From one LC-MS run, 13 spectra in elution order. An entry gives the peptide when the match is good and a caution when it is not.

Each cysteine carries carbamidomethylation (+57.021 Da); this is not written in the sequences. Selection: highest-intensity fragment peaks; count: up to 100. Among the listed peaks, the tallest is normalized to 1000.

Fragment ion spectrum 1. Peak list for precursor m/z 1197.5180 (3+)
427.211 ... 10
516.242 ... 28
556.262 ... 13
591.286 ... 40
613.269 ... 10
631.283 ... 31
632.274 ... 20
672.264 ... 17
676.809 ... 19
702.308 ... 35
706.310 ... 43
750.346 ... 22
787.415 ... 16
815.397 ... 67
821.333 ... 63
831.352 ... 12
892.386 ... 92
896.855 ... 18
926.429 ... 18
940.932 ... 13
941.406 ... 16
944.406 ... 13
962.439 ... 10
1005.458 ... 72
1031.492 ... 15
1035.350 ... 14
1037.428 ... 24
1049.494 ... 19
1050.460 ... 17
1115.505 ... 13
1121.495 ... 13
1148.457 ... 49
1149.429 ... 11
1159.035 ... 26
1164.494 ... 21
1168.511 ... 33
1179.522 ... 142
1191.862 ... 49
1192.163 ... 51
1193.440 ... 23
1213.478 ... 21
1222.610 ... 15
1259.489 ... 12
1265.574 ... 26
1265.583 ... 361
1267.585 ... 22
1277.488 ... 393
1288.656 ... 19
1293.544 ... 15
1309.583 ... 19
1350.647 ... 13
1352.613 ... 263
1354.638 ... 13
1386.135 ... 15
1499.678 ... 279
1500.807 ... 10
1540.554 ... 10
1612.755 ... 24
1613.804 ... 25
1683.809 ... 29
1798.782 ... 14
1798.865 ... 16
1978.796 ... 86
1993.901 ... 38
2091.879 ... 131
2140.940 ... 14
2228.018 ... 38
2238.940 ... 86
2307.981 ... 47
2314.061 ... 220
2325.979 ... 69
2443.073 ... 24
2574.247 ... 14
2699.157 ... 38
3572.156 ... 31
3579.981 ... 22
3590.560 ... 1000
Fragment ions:
ion	m/z
precursor	3590.560
b10	1277.488
y14	1499.678
y13	1352.613
y22	2314.061
b10-H3PO4	1179.522
b18	2091.879
y9	892.386
b19	2238.940
b17	1978.796
y10	1005.458
b20	2325.979
y8	821.333
precursor-NH3³⁺	1191.862
b9	1148.457
b20-H2O	2307.981
y7	706.310
y6	591.286
b23	2699.157
b18-H3PO4	1993.901
b20-H3PO4	2228.018
y11	1168.511
y16	1683.809
int(PPSYA)	516.242
y12	1265.574
y15	1612.755
b18-H2O²⁺	1037.428
y23	2443.073
y14²⁺	750.346
y13²⁺	676.809
y18-H2O²⁺	926.429
b15²⁺	896.855
b9-H3PO4	1050.460
b22²⁺	1293.544
b19-H3PO4	2140.940
b8	1035.350
b10-H2O	1259.489
Candidates:
#1 S[Phospho]NSFRDTM[Oxidation]IEPPSYADAIFSPYLADDSNGSAR (45%)
#2 SNS[Phospho]FRDTM[Oxidation]IEPPSYADAIFSPYLADDSNGSAR (30%)
#3 SNSFRDT[Phospho]M[Oxidation]IEPPSYADAIFSPYLADDSNGSAR (15%)
The peaks do not settle the modification site.

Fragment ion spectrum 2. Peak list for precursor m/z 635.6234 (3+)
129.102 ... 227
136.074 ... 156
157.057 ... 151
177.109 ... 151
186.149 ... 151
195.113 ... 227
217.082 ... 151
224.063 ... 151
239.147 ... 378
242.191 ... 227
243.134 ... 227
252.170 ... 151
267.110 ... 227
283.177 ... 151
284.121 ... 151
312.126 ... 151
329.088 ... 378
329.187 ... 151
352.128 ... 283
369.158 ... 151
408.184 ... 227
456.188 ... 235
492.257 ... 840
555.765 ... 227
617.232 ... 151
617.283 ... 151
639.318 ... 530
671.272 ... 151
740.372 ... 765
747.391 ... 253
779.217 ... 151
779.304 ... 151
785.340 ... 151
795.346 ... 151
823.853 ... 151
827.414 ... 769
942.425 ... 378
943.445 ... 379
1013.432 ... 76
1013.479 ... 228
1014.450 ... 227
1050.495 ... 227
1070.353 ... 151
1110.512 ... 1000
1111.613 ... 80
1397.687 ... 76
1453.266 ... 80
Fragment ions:
ion	m/z
y10	1110.512
y4	492.257
y7	827.414
y6	740.372
y5	639.318
y8	942.425
b6-H3PO4	456.188
y9	1013.479
y10²⁺	555.765
imm Y	136.074
y3	329.187
b8	795.346
Candidates:
#1 SGNS[Phospho]GALKPADSTFYGPR (65%)
#2 S[Phospho]GNSGALKPADSTFYGPR (35%)
The peaks do not settle the modification site.

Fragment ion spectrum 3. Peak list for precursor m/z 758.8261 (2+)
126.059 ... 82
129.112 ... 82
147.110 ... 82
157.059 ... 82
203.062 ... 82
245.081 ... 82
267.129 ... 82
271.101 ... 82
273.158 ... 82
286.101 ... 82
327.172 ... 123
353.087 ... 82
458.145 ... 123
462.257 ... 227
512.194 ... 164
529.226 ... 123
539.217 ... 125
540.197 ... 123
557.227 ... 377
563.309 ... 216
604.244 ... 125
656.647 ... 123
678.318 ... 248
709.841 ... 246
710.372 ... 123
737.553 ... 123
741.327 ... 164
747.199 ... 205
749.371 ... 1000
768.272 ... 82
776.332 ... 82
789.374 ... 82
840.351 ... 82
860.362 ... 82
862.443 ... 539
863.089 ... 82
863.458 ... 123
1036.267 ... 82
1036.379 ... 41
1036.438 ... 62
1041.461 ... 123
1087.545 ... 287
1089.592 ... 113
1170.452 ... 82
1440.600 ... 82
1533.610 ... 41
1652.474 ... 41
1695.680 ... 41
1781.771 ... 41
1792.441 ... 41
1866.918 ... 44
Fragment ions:
ion	m/z
y7	749.371
y8	862.443
b6-H3PO4	557.227
y11-H3PO4	1087.545
y6	678.318
precursor-H3PO4²⁺	709.841
y4	462.257
y5	563.309
b8-H3PO4	741.327
b5-H3PO4	458.145
y1	147.110
b2	203.062
b7	768.272
Candidates:
#1 SDEGS[Phospho]VIADTDSIK (95%)
Elemental formula: C58H98N15O30P

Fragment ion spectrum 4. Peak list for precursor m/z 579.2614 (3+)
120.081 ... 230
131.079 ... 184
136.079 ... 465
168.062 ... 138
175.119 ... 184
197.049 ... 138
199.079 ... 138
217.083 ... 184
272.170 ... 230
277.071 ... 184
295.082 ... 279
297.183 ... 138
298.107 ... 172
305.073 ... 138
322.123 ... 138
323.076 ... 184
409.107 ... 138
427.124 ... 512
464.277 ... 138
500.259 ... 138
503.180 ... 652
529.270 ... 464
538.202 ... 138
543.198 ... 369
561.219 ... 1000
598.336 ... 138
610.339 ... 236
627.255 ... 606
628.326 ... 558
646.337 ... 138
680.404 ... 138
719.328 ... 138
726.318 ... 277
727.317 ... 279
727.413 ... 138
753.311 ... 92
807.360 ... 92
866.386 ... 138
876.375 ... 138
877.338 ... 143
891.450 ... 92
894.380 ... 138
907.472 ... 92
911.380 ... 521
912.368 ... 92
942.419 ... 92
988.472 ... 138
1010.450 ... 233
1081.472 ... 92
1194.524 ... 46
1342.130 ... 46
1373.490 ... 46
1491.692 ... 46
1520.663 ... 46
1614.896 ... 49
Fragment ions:
ion	m/z
y5	627.255
b8	911.380
imm Y	136.079
y5-H3PO4	529.270
y6	726.318
b9	1010.450
imm F	120.081
y2	272.170
a2	131.079
y1	175.119
y7-H3PO4	727.413
b8-NH3	894.380
Candidates:
#1 SAFQQGEYVVTSS[Phospho]PR (60%)
#2 SAFQQGEYVVTS[Phospho]SPR (20%)
#3 SAFQQGEYVVT[Phospho]SSPR (10%)
The peaks do not settle the modification site.

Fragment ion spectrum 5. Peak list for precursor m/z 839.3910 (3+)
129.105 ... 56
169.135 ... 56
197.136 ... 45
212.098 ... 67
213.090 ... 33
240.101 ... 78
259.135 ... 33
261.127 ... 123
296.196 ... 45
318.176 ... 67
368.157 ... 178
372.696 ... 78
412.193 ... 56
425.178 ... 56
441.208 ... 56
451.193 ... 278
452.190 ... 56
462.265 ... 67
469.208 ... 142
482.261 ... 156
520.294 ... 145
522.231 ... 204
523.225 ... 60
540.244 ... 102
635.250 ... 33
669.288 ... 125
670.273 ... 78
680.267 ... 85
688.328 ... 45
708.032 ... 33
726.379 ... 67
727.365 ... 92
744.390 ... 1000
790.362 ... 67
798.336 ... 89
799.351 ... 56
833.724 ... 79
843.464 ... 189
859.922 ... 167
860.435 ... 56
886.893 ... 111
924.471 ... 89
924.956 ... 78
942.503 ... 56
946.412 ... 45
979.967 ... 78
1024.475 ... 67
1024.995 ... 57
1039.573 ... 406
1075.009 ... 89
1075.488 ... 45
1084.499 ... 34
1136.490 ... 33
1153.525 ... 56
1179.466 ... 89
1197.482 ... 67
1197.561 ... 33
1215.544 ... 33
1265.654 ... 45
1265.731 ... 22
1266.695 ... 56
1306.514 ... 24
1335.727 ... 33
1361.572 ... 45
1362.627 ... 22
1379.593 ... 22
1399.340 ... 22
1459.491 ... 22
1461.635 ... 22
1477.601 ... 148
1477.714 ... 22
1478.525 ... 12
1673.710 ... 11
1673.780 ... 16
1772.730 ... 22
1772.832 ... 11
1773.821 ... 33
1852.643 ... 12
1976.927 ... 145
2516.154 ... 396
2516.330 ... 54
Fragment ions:
ion	m/z
y7	744.390
y10	1039.573
precursor	2516.154
b4-H2O	451.193
b5-H2O	522.231
y8	843.464
b3	368.157
y16²⁺	859.922
b13	1477.601
y10²⁺	520.294
y18	1976.927
b4	469.208
b6	669.288
b16²⁺	886.893
b5	540.244
y7-NH3	727.365
b7	798.336
y20²⁺	1075.009
precursor-NH3³⁺	833.724
b2	240.101
y7²⁺	372.696
y18-H2O²⁺	979.967
y3	318.176
y7-H2O	726.379
y19²⁺	1024.475
b5-NH3	523.225
b11-H3PO4	1153.525
a4	441.208
int(PVV)	296.196
y12	1265.654
b10	1084.499
b13-H3PO4	1379.593
b15	1673.710
Candidates:
#1 [Gln->pyro-Glu]-QQQTAEEGKTS[Phospho]PEPVVPSIENGK (95%)
Elemental formula: C103H167N28O43P

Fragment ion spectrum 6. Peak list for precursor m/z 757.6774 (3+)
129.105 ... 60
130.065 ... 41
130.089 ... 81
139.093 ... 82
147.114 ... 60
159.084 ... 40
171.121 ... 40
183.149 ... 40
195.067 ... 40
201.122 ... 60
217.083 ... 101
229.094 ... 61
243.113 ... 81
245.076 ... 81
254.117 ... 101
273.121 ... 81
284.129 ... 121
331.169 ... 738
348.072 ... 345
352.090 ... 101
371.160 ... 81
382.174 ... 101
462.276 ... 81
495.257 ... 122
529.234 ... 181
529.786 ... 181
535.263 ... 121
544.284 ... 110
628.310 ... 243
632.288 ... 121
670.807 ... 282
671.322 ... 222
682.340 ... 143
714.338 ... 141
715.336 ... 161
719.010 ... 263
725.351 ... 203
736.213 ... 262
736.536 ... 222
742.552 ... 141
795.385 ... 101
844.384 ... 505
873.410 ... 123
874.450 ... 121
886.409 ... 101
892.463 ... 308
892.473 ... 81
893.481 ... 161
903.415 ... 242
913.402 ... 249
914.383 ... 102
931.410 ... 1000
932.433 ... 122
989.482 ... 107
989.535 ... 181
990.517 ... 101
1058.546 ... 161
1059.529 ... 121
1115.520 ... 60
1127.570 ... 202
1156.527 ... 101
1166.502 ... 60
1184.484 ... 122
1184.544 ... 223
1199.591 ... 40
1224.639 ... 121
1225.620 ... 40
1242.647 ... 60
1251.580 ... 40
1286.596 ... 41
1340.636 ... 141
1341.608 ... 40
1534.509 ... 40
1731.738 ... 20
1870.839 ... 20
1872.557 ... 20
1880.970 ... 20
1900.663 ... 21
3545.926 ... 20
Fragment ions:
ion	m/z
b8	931.410
b7	844.384
y12²⁺	670.807
b8-H2O	913.402
b5	628.310
a8	903.415
b4	529.234
y10-H3PO4²⁺	529.786
y9	989.535
b6	715.336
y10-H3PO4	1058.546
y6	682.340
y13²⁺	714.338
y12	1340.636
y5	535.263
y8-H2O	874.450
b8-NH3	914.383
int(PSS[Phospho])	352.090
y10	1156.527
y1-NH3	130.089
y8	892.473
y1	147.114
y12-H3PO4	1242.647
Candidates:
#1 NREEVSESPSS[Phospho]PPIFDSSVK (98%)
Elemental formula: C93H148N25O39P

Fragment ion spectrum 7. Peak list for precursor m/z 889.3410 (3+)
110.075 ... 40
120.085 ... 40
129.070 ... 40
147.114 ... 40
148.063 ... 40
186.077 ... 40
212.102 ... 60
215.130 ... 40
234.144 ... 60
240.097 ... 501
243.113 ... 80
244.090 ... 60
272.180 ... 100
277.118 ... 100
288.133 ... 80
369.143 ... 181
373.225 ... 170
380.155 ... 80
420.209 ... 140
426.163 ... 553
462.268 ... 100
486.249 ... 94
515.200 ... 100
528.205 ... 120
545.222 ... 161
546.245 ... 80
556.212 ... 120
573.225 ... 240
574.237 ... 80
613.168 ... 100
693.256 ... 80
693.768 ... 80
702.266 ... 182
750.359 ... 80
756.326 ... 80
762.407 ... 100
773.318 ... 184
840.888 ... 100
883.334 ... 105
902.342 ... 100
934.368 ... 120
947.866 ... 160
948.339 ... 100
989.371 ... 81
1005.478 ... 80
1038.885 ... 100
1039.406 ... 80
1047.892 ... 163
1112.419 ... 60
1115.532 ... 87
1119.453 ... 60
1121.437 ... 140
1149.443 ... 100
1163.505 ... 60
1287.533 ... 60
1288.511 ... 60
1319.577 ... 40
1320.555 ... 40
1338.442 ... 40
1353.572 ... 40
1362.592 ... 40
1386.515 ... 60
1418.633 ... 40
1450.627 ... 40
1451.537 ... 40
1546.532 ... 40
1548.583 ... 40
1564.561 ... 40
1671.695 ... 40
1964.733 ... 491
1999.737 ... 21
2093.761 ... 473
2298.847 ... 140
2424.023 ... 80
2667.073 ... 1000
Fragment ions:
ion	m/z
b4	426.163
b2	240.097
y17	1964.733
y18	2093.761
b5	573.225
b7	773.318
b6	702.266
b3	369.143
y3	373.225
b5-NH3	556.212
precursor-H2O³⁺	883.334
int(FE)	277.118
b8	902.342
y18-NH3²⁺	1038.885
y20²⁺	1149.443
b9	989.371
y12²⁺	693.256
y7-H3PO4	750.359
a2	212.102
y19-NH3²⁺	1112.419
y12-H3PO4	1287.533
y13-H3PO4	1450.627
y13	1548.583
Candidates:
#1 [Gln->pyro-Glu]-QQEGFEAESEYGDSYDNGS[Phospho]HTPR (80%)
#2 [Gln->pyro-Glu]-QQEGFEAESEYGDSYDNGSHT[Phospho]PR (10%)
The peaks do not settle the modification site.

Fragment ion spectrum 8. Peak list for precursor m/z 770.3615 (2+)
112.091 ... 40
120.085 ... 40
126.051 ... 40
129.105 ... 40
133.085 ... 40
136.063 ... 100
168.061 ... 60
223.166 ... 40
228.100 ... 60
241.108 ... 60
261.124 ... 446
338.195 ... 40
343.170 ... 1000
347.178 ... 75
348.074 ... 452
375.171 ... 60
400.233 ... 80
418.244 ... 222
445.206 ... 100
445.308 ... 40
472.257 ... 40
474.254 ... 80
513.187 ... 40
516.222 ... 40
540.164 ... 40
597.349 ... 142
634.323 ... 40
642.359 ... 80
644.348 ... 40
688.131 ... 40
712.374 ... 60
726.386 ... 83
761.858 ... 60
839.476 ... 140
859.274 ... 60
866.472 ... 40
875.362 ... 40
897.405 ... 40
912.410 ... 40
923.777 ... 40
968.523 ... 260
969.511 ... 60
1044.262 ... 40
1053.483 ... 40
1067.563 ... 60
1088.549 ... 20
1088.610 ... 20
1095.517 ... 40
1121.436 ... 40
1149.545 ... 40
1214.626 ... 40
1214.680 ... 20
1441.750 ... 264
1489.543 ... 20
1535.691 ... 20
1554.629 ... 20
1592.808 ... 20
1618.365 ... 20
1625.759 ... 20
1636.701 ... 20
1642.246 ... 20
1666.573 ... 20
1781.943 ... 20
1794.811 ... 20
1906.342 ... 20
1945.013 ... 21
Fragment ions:
ion	m/z
y8	968.523
y5	597.349
y7	839.476
y6	726.386
b3-H3PO4	228.100
b4-H3PO4	375.171
precursor-NH3²⁺	761.858
b12-H3PO4²⁺	634.323
b10-H3PO4	1053.483
Candidates:
#1 S[Phospho]ASFVELEAHTIR (85%)
#2 SAS[Phospho]FVELEAHTIR (15%)
The peaks do not settle the modification site.
Elemental formula: C64H103N18O24P

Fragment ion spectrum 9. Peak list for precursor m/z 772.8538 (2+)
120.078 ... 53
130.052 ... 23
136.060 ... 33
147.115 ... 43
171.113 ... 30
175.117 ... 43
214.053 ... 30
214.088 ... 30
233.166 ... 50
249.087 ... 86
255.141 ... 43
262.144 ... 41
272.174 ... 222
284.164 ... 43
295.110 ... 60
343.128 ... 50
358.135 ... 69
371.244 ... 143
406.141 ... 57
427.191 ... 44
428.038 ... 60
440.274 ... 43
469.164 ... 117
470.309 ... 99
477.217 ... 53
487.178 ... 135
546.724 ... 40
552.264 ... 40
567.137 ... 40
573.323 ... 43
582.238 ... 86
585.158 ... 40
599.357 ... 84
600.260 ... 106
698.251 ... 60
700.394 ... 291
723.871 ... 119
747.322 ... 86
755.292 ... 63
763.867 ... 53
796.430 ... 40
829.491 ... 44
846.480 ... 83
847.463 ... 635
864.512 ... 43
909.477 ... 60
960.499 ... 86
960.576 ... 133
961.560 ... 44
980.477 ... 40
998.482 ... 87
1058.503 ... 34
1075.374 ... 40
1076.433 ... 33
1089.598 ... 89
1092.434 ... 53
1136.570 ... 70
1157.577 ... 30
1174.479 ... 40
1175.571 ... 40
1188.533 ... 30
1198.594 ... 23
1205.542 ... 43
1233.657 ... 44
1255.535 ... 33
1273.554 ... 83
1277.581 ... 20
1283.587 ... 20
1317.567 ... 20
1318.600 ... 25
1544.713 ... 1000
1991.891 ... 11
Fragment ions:
ion	m/z
precursor	1544.713
y7	847.463
y6	700.394
y2	272.174
y3	371.244
b6-H3PO4	487.178
y8	960.576
precursor-H3PO4²⁺	723.871
b7-H3PO4	600.260
y4	470.309
y9	1089.598
b8-H3PO4	747.322
y5	599.357
b12	1273.554
b5-H3PO4	358.135
b7	698.251
precursor-H2O²⁺	763.867
imm F	120.078
y11	1233.657
y1	175.117
y2-NH3	255.141
b6-H2O	567.137
b6	585.158
b11	1174.479
b12-H3PO4	1175.571
b12-H2O	1255.535
b3-H3PO4	214.088
Candidates:
#1 SGS[Phospho]GSEIFTEVVPR (65%)
#2 S[Phospho]GSGSEIFTEVVPR (30%)
#3 SGSGS[Phospho]EIFTEVVPR (5%)
The peaks do not settle the modification site.

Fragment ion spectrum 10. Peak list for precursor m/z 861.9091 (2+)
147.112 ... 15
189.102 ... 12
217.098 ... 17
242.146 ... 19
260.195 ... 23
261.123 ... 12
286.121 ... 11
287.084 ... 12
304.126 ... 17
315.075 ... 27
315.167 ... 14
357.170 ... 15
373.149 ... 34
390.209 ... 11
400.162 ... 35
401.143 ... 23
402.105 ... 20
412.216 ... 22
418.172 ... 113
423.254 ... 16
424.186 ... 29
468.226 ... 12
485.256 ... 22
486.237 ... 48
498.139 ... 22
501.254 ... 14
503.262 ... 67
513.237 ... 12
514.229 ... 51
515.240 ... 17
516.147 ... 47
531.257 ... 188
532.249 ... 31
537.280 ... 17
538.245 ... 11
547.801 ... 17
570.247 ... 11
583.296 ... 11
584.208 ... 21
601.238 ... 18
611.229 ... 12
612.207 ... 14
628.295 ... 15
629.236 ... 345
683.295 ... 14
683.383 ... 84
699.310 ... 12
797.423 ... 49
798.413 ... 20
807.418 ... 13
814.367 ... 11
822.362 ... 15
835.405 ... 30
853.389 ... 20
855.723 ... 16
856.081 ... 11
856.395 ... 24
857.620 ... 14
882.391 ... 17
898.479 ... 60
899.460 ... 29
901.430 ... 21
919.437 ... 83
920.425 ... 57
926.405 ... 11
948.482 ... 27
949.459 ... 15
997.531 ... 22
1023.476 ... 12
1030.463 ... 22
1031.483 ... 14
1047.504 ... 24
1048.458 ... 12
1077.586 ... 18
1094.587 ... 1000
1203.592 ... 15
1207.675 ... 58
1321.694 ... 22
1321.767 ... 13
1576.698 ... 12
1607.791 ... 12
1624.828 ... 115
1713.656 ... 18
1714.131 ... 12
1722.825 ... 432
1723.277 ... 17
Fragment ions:
ion	m/z
y9	1094.587
b5	629.236
b5-H3PO4	531.257
b4-H3PO4	418.172
y5	683.383
y7	898.479
y10	1207.675
y6	797.423
b4	516.147
int(PYY)	424.186
b2	315.075
y2	260.195
y8	997.531
b4-H2O	498.139
y11	1321.694
int(SNIP)	412.216
precursor-NH3²⁺	853.389
b3	402.105
a5	601.238
b2-H3PO4	217.098
b3-H3PO4	304.126
y9²⁺	547.801
y3	423.254
y1	147.112
int(SNI)	315.167
b5-NH3	612.207
b5-H2O	611.229
b13	1576.698
int(PY)	261.123
a2	287.084
b8	926.405
Candidates:
#1 S[Phospho]FSNIPVTNPYYIK (98%)
Elemental formula: C78H116N17O25P

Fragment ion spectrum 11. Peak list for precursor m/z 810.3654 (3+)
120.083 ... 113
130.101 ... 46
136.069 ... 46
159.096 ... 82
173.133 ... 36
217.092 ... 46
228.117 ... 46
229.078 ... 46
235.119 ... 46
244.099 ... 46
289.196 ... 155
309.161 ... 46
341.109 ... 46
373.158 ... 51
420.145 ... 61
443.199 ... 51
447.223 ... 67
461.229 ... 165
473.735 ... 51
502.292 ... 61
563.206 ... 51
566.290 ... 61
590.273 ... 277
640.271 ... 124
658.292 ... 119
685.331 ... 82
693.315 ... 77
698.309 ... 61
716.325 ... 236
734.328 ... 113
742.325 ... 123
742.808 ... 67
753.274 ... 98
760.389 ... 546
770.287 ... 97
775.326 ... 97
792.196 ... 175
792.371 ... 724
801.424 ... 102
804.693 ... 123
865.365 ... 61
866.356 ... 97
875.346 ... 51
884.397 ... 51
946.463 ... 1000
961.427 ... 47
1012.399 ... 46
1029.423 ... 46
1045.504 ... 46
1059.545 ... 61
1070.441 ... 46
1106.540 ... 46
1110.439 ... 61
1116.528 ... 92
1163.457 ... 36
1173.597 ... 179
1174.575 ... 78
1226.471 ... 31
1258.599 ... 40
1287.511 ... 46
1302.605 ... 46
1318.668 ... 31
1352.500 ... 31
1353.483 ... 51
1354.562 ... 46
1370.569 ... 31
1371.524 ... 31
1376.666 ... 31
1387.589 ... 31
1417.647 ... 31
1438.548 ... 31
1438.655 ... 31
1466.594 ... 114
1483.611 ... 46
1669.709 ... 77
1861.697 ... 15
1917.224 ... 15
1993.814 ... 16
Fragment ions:
ion	m/z
y9	946.463
y8	760.389
y6	590.273
y12	1173.597
y5	461.229
precursor-NH3³⁺	804.693
b13²⁺	742.325
b13-NH3	1466.594
imm F	120.083
b6-NH3	753.274
b7-NH3	866.356
b6	770.287
b13-H3PO4²⁺	693.315
b14	1669.709
b7-H2O	865.365
y10	1059.545
b9-NH3	1110.439
y9²⁺	473.735
b13	1483.611
b12-H2O	1352.500
y14	1417.647
Candidates:
#1 QRS[Phospho]GNFIEDEGGIWGLEGDAAK (90%)
Elemental formula: C101H154N29O39P

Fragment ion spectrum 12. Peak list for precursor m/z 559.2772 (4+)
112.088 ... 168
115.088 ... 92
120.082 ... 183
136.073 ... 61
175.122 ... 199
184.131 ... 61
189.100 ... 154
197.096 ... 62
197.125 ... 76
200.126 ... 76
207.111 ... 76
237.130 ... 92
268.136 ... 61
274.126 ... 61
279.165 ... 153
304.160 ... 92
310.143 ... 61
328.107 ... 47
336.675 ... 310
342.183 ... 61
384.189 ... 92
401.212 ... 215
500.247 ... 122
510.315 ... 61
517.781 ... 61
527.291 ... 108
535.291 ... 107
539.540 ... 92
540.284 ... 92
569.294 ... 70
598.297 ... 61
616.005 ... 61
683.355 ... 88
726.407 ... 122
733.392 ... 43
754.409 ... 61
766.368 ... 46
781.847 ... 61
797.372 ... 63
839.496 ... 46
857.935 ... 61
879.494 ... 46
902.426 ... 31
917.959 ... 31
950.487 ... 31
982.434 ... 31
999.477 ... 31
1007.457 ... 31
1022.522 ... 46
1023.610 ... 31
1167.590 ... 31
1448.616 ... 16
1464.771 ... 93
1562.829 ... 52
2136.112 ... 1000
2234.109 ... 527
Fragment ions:
ion	m/z
y5²⁺	336.675
y3	401.212
y1	175.122
imm F	120.082
imm R-NH3	112.088
y4²⁺	279.165
y8²⁺	500.247
b14-H3PO4	1464.771
y2	304.160
y3-NH3	384.189
y4-NH3	540.284
y12-NH3²⁺	683.355
y9-H2O²⁺	569.294
b7-H3PO4	754.409
y10-NH3²⁺	598.297
y7	902.426
y8	999.477
Candidates:
#1 S[Phospho]FGQRPVIGGRPTEDRPER (90%)
Elemental formula: C91H149N32O32P

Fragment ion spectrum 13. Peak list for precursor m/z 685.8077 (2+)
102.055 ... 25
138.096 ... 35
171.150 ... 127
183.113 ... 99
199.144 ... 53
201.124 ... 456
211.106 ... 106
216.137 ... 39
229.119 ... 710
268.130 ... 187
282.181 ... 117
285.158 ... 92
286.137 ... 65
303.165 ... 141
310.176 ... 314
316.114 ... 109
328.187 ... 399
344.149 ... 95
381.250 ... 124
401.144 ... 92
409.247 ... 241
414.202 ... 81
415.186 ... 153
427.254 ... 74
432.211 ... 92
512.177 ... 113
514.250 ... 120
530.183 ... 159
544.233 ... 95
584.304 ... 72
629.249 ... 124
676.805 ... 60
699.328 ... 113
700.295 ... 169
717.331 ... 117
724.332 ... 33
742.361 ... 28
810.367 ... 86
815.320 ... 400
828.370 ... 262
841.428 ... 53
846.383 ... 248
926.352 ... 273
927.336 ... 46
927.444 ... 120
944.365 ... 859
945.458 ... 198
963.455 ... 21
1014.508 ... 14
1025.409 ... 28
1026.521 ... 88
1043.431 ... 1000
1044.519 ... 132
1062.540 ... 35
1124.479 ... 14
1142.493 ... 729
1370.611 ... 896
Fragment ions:
ion	m/z
y9	1043.431
precursor	1370.611
y8	944.365
y10	1142.493
b2	229.119
a2	201.124
y7	815.320
b3	328.187
b3-H2O	310.176
y8-H2O	926.352
y8-H3PO4	846.383
b4-H2O	409.247
y9-H3PO4	945.458
y6	700.295
y4	530.183
int(VEDA)	415.186
y3-H3PO4	303.165
y10-H3PO4	1044.519
int(VV-CO)	171.150
y5	629.249
y7-H3PO4	717.331
y4-H2O	512.177
int(EDA)	316.114
b2-H2O	211.106
int(VED)	344.149
y4-H3PO4	432.211
y3	401.144
b4	427.254
precursor-H2O²⁺	676.805
int(VV)	199.144
b8	841.428
y8-NH3	927.336
y2-H3PO4	216.137
y9-H2O	1025.409
b7	742.361
a1	102.055
y10-H2O	1124.479
Candidates:
#1 EVVVEDAVESS[Phospho]K (80%)
#2 EVVVEDAVES[Phospho]SK (20%)
The peaks do not settle the modification site.

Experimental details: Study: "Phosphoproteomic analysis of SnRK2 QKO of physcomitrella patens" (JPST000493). Sample details: organism: Physcomitrella patens. The protease used was trypsin. MS instrument: TripleTOF 5600.